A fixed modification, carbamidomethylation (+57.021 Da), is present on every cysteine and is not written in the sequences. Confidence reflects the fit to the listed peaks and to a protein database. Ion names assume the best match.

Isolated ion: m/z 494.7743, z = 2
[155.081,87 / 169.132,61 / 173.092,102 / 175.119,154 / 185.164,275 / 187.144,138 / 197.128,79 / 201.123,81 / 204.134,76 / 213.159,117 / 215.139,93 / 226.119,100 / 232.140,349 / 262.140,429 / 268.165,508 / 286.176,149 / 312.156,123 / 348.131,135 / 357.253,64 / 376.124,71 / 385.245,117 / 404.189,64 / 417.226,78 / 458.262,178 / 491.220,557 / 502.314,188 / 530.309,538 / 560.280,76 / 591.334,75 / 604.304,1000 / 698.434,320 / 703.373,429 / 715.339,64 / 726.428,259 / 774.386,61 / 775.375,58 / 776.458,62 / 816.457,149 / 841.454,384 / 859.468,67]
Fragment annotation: b2-H2O = 155.081; b2 = 173.092; y1 = 175.119; internal LV-CO = 185.164; internal TL-CO = 187.144; internal TL-H2O = 197.128; internal IS = 201.123; internal LV = 213.159; internal TL = 215.139; y2 = 232.140; b3-H2O = 268.165; b3 = 286.176; b4 = 385.245; y4 = 404.189; y5 = 491.220; y6 = 604.304; y7 = 703.373; y8 = 816.457
Best hit: ATLVISGDGR, probability 0.99
Precursor mass error: -0.9 ppm
Matched intensity: 56%
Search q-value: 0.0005
Cleavage: one end was not made by the enzyme

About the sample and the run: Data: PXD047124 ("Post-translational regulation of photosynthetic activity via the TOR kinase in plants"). Sample: Nicotiana benthamiana. Agroinfiltrated leaves; biotin-labelled proteins enriched on streptavidin beads, or GFP-fusions immunoprecipitated with anti-GFP nanobody beads; on-bead or S-trap trypsin digestion; C18 nanoLC, Q Exactive Plus positive mode, top-10 DDA. Sample details: material: leaf; treatment: biotin labelling; time: 30 min; extract: streptavidin enrichment of biotinylated proteins. Protein cleavage by trypsin. The spectra were recorded with HCD fragmentation.